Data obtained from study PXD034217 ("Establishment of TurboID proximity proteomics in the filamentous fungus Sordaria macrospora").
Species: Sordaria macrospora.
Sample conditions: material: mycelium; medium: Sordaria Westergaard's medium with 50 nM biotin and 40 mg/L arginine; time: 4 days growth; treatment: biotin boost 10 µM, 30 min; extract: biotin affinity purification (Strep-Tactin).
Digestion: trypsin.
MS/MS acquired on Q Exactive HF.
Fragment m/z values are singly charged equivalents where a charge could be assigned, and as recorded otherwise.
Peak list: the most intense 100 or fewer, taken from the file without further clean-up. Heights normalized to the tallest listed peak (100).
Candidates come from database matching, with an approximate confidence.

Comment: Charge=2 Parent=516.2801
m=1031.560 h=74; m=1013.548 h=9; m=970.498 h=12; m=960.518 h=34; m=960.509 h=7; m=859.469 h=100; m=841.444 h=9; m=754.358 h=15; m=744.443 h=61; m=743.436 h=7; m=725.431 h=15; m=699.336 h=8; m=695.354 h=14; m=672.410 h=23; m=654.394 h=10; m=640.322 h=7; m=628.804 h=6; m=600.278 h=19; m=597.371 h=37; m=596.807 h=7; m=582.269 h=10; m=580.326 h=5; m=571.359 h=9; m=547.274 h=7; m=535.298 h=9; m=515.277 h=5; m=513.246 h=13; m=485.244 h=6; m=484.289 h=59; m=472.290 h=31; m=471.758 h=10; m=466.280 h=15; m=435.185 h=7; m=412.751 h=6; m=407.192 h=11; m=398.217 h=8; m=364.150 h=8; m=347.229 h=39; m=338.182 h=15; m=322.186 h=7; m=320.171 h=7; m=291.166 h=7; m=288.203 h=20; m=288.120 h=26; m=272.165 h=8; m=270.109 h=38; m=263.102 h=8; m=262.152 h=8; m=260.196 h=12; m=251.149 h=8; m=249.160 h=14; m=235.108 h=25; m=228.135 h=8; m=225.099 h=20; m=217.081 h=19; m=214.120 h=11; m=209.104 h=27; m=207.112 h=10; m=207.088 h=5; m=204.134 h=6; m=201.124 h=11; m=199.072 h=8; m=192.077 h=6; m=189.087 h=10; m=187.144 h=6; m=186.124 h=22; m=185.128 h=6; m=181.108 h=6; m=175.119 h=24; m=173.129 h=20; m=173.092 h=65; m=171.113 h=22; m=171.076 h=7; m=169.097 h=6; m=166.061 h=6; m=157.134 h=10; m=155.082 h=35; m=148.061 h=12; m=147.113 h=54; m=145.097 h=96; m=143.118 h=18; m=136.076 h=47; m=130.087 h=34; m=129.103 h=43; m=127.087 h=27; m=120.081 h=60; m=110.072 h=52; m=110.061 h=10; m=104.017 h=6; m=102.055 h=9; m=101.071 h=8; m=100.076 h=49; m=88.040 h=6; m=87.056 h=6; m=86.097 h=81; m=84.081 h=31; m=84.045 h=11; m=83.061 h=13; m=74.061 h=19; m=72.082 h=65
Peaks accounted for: 147.11 y1 +K; 260.20 y2 +I; 347.23 y3 +S; 484.29 y4 +H; 597.37 y5 +I; 744.44 y6 +F; 859.47 y7 +D; 960.52 y8 +T; 173.09 b2 +AT; 288.12 b3 +D; 435.19 b4 +F; 129.10 y1-18; 130.09 y1-17; 466.28 y4-18; 471.76 y8-18(2+); 155.08 b2-18; 270.11 b3-18; 754.36 b7-18; 145.10 a2; 407.19 a4; 1031.56 p; 173.13 SI-28 internal; 189.09 TD-28 internal; 199.07 TD-18 internal; 201.12 SI internal; 207.09 HS-18 internal; 217.08 TD internal; 225.10 HS internal; 235.11 DF-28 internal; 251.15 IH internal; 263.10 DF internal; 320.17 IHS-18 internal; 338.18 IHS internal; 364.15 TDF internal; 398.22 FIH internal; 513.25 DFIH internal; 74.06 imm. T; 84.08 imm. K-17; 86.10 imm. L/I; 88.04 imm. D; 110.07 imm. H; 120.08 imm. F
Ranked matches:
1) ATDFIHSIK, 0.99
Precursor error: +0.9 ppm; Intensity explained: 63%; Bond coverage: 8 of 8; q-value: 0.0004; Precursor neutral mass: 1030.546 Da; Stretches of unproven order: none